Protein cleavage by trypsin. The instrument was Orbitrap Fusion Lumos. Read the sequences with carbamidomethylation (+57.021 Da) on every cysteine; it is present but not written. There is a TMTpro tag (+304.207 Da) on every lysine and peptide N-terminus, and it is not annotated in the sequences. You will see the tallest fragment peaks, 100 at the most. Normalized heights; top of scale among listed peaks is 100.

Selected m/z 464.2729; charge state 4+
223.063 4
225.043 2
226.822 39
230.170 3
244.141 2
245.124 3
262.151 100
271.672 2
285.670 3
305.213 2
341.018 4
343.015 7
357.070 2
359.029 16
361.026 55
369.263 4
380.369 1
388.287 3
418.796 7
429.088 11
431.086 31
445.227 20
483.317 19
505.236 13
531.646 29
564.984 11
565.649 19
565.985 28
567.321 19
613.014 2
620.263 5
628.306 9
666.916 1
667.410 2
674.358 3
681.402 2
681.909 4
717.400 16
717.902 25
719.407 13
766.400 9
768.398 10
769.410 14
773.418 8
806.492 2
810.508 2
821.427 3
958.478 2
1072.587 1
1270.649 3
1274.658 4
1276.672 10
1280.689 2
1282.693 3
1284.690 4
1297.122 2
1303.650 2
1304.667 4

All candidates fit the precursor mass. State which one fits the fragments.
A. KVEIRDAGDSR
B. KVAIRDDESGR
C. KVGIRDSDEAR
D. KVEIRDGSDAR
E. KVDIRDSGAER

Candidate A. Matching the b and y ions to the spectrum gives 8 for A, 2 for B, 2 for C, 6 for D and 2 for E.

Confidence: 99%
Peak annotations: {"262.151": "y2", "531.646": "b9^3+", "445.227": "y8^2+", "483.317": "b3^2+", "505.236": "y5", "418.796": "b2^2+", "620.263": "y6", "369.263": "b1^2+", "245.124": "y2-NH3", "305.213": "intact tag", "244.141": "y2-H2O", "666.916": "b6-NH3^2+"}